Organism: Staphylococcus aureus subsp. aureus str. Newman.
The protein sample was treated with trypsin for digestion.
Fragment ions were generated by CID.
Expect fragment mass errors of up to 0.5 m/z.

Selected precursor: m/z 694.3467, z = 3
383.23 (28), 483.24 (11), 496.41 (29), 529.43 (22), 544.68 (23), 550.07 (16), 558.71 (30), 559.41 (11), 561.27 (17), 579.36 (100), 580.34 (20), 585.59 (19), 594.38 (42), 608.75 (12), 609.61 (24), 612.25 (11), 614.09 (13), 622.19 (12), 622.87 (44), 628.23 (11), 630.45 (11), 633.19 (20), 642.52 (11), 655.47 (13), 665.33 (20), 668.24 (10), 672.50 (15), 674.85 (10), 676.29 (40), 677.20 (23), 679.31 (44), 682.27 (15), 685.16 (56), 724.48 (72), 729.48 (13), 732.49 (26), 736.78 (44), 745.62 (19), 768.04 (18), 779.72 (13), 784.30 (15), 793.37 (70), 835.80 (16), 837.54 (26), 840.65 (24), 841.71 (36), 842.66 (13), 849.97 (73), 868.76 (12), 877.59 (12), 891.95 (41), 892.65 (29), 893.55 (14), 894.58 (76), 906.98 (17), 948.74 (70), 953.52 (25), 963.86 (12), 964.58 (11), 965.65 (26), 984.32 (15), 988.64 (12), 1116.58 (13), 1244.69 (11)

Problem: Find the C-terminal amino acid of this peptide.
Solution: That is lysine (K).

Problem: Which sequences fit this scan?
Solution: AEER[Label:13C(6)15N(4)]NDDLYAGIDLINNK[Label:13C(6)15N(2)] 0.99

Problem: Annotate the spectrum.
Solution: 894.58: y8 | 849.97: b15²⁺ | 724.48: y6 | 793.37: b14²⁺ or y14²⁺ | 736.78: y13²⁺ or b13²⁺ | 679.31: b12²⁺ or y12²⁺ | 622.87: b11²⁺ | 594.38: b10²⁺ | 558.71: b9²⁺ | 496.41: y4 | 383.23: y3 | 965.65: y9 | 837.54: y7 | 953.52: b8 | 609.61: y5 | 906.98: b16²⁺ | 1116.58: b9 | 877.59: y8-NH3 | 1244.69: b11

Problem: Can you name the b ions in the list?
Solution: b8, b9, b10, b11, b15 and b16.

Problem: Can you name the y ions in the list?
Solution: y3, y4, y5, y6, y7, y8 and y9.

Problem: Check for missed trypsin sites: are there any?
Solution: Zero missed sites.